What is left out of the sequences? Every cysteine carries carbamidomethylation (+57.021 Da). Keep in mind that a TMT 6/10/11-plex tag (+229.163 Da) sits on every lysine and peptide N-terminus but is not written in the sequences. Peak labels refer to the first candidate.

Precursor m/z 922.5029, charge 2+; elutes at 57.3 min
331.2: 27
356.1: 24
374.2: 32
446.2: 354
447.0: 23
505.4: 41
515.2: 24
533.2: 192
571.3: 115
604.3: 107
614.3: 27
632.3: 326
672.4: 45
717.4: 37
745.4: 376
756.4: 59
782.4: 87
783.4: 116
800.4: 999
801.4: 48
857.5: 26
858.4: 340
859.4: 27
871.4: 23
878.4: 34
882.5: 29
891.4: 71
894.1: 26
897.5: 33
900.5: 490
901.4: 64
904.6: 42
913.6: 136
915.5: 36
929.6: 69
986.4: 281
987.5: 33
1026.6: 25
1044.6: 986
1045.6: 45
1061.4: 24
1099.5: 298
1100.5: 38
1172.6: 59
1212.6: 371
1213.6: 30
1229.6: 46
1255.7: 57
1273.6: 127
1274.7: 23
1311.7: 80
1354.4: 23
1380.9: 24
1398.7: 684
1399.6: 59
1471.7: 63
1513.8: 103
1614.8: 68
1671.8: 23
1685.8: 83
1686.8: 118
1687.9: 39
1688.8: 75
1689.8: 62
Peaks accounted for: 571.3 -> y5, 672.4 -> y6 +T, 800.4 -> y7 +Q, 915.5 -> y8 +D, 986.4 -> y9 +A, 1099.5 -> y10 +I, 1212.6 -> y11 +I, 1311.7 -> y12 +V, 1398.7 -> y13 +S, 1513.8 -> y14 +D, 331.2 -> b1 +T, 446.2 -> b2 +D, 533.2 -> b3 +S, 632.3 -> b4 +V, 745.4 -> b5 +I, 858.4 -> b6 +I, 929.6 -> b7 +A, 1044.6 -> b8 +D, 1172.6 -> b9 +Q, 1273.6 -> b10 +T, 1471.7 -> b12 +PT, 356.1 -> y3-NH3, 782.4 -> y7-H2O, 783.4 -> y7-NH3, 897.5 -> y8-H2O, 515.2 -> b3-H2O, 614.3 -> b4-H2O, 1026.6 -> b8-H2O, 1255.7 -> b10-H2O, 505.4 -> a3, 604.3 -> a4, 717.4 -> a5, 913.6 -> prec-H2O²⁺, 801.4 -> y7 iso1, 859.4 -> b6 iso1, 987.5 -> y9 iso1, 1045.6 -> b8 iso1, 1100.5 -> y10 iso1, 1213.6 -> y11 iso1, 1274.7 -> b10 iso1, 1399.6 -> y13 iso1
Top hit: TDSVIIADQTPTPTR - confident, 99%
Elemental formula: C76[13C]4H135N20[15N]O28 | Precursor error: +1.2 ppm | Explained intensity: 82% | Bonds covered: 11 of 14 | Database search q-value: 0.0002 | Protein match: Cyclic AMP-dependent transcription factor ATF-7 (ATF7, P17544) | Residues: 42-56 | Neutral mass: 1842.991 Da

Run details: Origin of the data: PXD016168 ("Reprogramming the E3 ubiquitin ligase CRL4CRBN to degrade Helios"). Sample organism: Homo sapiens. The sample: run type: fraction series; strain: Jurkat; material: cells; health: T-cell acute lymphoblastic leukemia cell line; time: 4 hours; tmt channels: vehicle (DMSO) x3, ALV1 1 µM, ALV2 1 µM; fraction: 5. Protease used: trypsin. Acquired on Orbitrap Fusion Lumos with CID. The fragment scans are low resolution (about ±0.5 m/z).